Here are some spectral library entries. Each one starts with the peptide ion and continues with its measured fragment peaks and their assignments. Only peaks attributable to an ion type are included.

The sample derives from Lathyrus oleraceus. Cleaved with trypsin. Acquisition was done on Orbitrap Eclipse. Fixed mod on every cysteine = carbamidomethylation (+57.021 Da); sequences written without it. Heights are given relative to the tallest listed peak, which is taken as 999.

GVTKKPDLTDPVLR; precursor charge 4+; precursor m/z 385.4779
129.102; 627 a2
157.097; 52 b2
158.092; 68 y1-NH3
169.133; 53 int(PV-CO)
175.119; 390 y1
185.165; 49 int(VL-CO)
197.128; 25 int(PV)
201.123; 30 int(VT)
213.087; 43 int(PD)
213.160; 26 int(VL)
230.150; 79 a3
242.666; 88 y4 2+
258.145; 33 b3
271.176; 119 y2-NH3
288.203; 999 y2
326.171; 27 int(PDL)
363.711; 21 b7 2+
387.271; 238 y3
454.265; 21 int(KPDL)
461.772; 76 b9-H2O 2+
470.776; 31 b9 2+
484.324; 141 y4
519.286; 52 b10-H2O 2+
528.290; 233 b10 2+
542.247; 56 int(PDLTD)
726.414; 26 b7
922.534; 22 b9-H2O
940.543; 27 b9
Confidence in the match: firm